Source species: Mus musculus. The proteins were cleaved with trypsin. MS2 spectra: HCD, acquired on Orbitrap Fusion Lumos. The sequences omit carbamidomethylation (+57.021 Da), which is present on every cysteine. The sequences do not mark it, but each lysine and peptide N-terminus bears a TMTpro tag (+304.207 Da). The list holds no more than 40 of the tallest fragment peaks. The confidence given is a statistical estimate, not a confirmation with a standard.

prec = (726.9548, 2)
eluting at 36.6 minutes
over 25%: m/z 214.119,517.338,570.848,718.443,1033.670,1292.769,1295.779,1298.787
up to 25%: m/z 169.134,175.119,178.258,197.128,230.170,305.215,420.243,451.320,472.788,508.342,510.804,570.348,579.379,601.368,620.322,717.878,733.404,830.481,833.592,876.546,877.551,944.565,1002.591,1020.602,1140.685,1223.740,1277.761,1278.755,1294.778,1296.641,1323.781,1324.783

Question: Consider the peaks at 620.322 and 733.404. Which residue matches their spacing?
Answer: Gap: 113.082 | Match: leucine or isoleucine (L/I) | Residue mass: 113.084

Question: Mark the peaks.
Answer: 451.320 = y1 +K | 833.592 = y4 +ILR | 1033.670 = y6 +AE | 517.338 = y6^2 | 420.243 = b1 +D | 620.322 = b3 +AE | 733.404 = b4 +I | 1002.591 = b6 +LR | 718.443 = precursor-NH3^2 | 305.215 = intact tag

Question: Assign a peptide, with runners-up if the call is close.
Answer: DAEILRK
ID confidence: 0.95

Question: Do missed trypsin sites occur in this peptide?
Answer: Uncut after R6; total 1.

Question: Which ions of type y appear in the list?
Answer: y1, y4 and y6.